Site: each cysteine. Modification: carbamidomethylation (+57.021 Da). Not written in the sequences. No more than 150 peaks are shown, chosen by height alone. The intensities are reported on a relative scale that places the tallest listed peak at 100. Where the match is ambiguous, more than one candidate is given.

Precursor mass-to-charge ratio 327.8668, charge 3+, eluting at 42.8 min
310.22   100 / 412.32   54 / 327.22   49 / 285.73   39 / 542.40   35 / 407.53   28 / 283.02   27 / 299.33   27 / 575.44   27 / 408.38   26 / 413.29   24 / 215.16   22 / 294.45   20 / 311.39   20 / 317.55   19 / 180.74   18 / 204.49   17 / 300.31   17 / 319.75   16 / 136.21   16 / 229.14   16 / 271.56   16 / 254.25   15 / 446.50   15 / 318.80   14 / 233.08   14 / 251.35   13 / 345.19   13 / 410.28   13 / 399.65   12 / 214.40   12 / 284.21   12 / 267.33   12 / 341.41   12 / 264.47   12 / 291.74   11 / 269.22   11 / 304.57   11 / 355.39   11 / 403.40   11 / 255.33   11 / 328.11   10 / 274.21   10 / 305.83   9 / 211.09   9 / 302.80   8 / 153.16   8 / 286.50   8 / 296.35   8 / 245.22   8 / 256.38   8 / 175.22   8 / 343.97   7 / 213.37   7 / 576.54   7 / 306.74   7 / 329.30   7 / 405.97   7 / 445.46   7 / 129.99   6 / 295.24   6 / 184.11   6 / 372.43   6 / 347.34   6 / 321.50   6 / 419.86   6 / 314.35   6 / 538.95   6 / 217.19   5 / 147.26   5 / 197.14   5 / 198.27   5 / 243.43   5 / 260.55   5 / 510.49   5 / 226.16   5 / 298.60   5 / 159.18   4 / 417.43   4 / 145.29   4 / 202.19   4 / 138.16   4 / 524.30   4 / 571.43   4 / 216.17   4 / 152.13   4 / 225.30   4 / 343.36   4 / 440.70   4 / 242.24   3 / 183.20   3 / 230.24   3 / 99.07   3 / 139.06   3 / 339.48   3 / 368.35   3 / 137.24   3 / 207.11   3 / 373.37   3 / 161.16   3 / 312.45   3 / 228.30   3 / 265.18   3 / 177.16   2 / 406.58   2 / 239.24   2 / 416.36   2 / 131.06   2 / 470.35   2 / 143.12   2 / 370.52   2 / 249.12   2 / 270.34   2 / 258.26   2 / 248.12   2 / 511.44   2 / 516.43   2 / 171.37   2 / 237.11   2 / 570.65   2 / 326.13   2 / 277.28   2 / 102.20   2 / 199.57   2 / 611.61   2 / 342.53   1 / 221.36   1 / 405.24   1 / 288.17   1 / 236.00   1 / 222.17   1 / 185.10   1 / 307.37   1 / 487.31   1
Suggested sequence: RIAAYLFK, 0.90
Precursor error: -2.2 ppm | Intensity explained: 18% | Backbone bonds with an ion: 5 of 7 | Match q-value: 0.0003 | Measured neutral mass: 980.579 Da | Residues the ladder does not order: R1-A3
Fragment ions:
m/z 147.26: y1
m/z 294.45: y2
m/z 407.53: y3
m/z 285.73: y4++
m/z 341.41: b3
m/z 412.32: b4
m/z 575.44: b5
m/z 345.19: b6++
m/z 136.21: Imm-Y
m/z 576.54: b5 M+1

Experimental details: The biological material was derived from Mus musculus. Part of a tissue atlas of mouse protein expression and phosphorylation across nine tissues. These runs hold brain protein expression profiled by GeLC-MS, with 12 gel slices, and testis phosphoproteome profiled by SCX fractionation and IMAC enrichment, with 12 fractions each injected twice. Tissue protein extracts separated by SDS-PAGE (65 µg), gel slices digested in-gel with trypsin; phosphopeptides enriched by SCX fractionation and IMAC; LC-MS/MS on LTQ-Velos-Orbitrap. Sample conditions: run type: fraction series; material: brain; extract: whole proteome, in-gel tryptic digest; fraction: 3. The protein sample was treated with trypsin for digestion. Peptide fragmentation: CID. Fragments were measured at unit resolution, so match them within 0.5 m/z.